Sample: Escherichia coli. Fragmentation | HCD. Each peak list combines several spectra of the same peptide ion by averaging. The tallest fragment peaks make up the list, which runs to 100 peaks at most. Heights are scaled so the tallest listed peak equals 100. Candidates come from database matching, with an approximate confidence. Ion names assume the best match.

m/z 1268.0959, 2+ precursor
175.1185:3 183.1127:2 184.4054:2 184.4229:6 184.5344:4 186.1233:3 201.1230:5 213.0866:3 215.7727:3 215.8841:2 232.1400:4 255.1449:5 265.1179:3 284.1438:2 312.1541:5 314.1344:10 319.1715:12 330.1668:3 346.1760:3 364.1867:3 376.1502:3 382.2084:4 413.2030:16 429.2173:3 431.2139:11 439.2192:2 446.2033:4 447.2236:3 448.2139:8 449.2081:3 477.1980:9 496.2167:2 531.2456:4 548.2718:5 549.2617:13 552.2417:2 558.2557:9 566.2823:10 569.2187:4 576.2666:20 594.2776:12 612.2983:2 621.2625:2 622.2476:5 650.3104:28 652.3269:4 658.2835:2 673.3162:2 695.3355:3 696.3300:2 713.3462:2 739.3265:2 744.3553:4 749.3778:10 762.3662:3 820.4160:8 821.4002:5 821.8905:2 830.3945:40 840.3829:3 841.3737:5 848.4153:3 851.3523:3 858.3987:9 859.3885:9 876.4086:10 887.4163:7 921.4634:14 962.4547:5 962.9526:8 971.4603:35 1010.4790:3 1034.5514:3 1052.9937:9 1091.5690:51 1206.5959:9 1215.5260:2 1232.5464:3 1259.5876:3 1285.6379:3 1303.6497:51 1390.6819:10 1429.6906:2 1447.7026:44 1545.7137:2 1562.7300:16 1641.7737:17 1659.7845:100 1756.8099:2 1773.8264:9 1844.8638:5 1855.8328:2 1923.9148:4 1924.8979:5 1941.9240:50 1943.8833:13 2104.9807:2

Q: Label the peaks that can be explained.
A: 175.1185 is y1 +R | 232.1400 is y2 +G | 319.1715 is y3 +S | 448.2139 is y4 +E | 549.2617 is y5 +T | 650.3104 is y6 +T | 749.3778 is y7 +V | 820.4160 is y8 +A | 921.4634 is y9 +T | 1034.5514 is y10 +I | 1091.5690 is y11 +G | 1206.5959 is y12 +N(+0.98) | 1303.6497 is y13 +P | 652.3269 is y13++ | 1390.6819 is y14 +S | 1447.7026 is y15 +G | 1562.7300 is y16 +N(+0.98) | 1659.7845 is y17 +P | 830.3945 is y17++ | 1773.8264 is y18 +N | 887.4163 is y18++ | 1844.8638 is y19 +A | 1941.9240 is y20 +P | 971.4603 is y20++ | 2104.9807 is y21 +Y | 1052.9937 is y21++ | 201.1230 is b2 +VT | 330.1668 is b3 +E | 431.2139 is b4 +T | 594.2776 is b5 +Y | 762.3662 is b7 +PA | 876.4086 is b8 +N | 1232.5464 is b12 | 1285.6379 is y13-H2O | 1429.6906 is y15-H2O | 1545.7137 is y16-NH3 | 1641.7737 is y17-H2O | 1756.8099 is y18-NH3 | 1923.9148 is y20-H2O | 1924.8979 is y20-NH3 | 962.4547 is y20-H2O++ | 962.9526 is y20-NH3++ | 183.1127 is b2-H2O | 312.1541 is b3-H2O | 413.2030 is b4-H2O | 576.2666 is b5-H2O | 673.3162 is b6-H2O | 744.3553 is b7-H2O | 858.3987 is b8-H2O | 859.3885 is b8-NH3 | 1215.5260 is b12-NH3 | 566.2823 is a5 | 848.4153 is a8 | 1259.5876 is parent-NH3++ | 213.0866 is int(PN(+0.98)) | 265.1179 is int(TY) | 446.2033 is int(YPAN) | 552.2417 is int(PANPN(+0.98)G) | 569.2187 is int(PN(+0.98)GSPN(+0.98))

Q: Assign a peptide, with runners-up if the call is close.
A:
  VTETYPANPN(+0.98)GSPN(+0.98)GITAVTTESGR, 99%

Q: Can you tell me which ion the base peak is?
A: The ion y17 gives the peak at m/z 1659.7845; it corresponds to the last 17 residues (PNGSPNGITAVTTESGR), charge 1+.